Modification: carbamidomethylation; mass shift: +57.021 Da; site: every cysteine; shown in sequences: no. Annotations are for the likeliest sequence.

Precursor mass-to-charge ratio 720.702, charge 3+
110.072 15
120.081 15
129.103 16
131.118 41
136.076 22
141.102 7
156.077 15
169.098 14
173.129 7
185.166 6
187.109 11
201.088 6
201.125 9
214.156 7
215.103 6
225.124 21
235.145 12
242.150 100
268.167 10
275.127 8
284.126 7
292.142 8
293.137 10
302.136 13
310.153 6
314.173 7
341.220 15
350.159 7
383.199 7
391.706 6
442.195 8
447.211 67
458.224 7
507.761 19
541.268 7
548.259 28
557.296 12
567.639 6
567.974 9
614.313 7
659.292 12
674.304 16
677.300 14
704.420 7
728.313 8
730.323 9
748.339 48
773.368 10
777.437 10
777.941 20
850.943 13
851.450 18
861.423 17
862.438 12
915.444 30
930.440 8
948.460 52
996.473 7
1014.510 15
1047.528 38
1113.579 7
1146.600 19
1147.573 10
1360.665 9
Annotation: 156.077 y1 +H, 293.137 y2 +H, 350.159 y3 +G, 447.211 y4 +P, 548.259 y5 +T, 677.300 y6 +E, 748.339 y7 +A, 861.423 y8 +L, 948.460 y9 +S, 1047.528 y10 +V, 1146.600 y11 +V, 242.150 b2 +LQ, 341.220 b3 +V, 614.313 b6 +DSA, 915.444 b9 +SVD, 1014.510 b10 +V, 1113.579 b11 +V, 275.127 y2-H2O, 659.292 y6-H2O, 730.323 y7-H2O, 930.440 y9-H2O, 225.124 b2-NH3, 214.156 a2, 169.098 int. SV-H2O, 173.129 int. SL-CO, 187.109 int. SV, 201.088 int. AE, 201.125 int. SL, 215.103 int. VD, 284.126 int. VDS-H2O, 292.142 int. PGH, 302.136 int. VDS, 314.173 int. VDV, 110.072 H immonium
What it could be:
#1 LQVDSASVDVVVSLAETPGHH	almost certain, 99%
Chemical formula: C93H150N26O33 | Calculated monoisotopic mass: 2159.0859 Da | Share of listed intensity explained: 65% | Protein's organism: Marchantia polymorpha | Neutral mass: 2159.084 Da | Order not shown by the fragments: L1-Q2, D4-A6, S7-D9

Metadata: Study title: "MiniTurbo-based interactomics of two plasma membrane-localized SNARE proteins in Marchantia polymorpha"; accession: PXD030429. The sample is from Marchantia polymorpha. The study sets up miniTurbo-based proximity biotin labelling in the liverwort Marchantia polymorpha, using the plasma membrane SNARE proteins MpSYP12A and MpSYP13B as baits. Streptavidin pulldowns are compared with a Myc co-immunoprecipitation approach to identify candidate interactors of each SNARE. The digesting enzyme was trypsin. Acquisition: HCD on Q Exactive.